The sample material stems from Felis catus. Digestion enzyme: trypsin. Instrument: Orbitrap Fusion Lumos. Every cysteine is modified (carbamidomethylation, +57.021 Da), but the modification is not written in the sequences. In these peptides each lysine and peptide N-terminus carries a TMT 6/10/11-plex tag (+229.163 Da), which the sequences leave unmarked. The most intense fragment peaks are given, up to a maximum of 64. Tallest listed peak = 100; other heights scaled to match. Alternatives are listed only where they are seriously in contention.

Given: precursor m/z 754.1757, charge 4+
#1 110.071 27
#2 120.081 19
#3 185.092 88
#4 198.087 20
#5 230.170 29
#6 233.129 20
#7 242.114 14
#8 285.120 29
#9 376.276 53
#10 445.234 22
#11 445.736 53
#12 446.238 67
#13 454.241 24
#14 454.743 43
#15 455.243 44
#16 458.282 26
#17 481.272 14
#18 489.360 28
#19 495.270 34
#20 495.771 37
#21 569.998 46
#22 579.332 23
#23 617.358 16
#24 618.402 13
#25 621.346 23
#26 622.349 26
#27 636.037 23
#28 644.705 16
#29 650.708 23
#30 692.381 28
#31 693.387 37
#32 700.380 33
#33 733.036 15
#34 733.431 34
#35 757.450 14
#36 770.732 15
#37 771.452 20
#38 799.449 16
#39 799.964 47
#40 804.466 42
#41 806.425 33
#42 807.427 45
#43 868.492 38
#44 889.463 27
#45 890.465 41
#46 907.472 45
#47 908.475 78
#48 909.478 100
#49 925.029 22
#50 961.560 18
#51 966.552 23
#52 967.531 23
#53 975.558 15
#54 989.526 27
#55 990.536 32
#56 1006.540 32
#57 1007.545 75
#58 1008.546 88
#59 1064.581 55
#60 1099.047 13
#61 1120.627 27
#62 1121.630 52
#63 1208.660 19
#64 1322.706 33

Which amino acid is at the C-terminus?
That is lysine (K).

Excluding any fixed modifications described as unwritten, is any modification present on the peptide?
No.

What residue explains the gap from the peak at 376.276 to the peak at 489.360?
A difference of 113.084 is observed; it matches leucine or isoleucine (L/I), residue mass 113.084.

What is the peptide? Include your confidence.
IDQNIEELKGHLTPYADELK
Estimated probability: 0.99

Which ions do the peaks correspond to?
immonium H (110.071); cleaved tag (230.170); y1 (376.276); b2 (458.282); y2 (489.360); b11+++ (579.332); y3 (618.402); b13+++ (650.708); b4 (700.380); y4 (733.431); b9++ (771.452); b10++ (799.964); y5 (804.466); b11++ (868.492); b12++ (925.029); b13-H2O++ (966.552); y6 (967.531); b13++ (975.558); y7 (1064.581)

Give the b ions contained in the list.
b2, b4, b9, b10, b11, b12 and b13.

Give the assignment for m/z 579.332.
The ion at m/z 579.332 is b11+++, corresponding to the first 11 residues (IDQNIEELKGH), charge 3+.

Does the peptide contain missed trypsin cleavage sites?
The peptide has 1, after K9.

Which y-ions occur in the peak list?
y1, y2, y3, y4, y5, y6 and y7.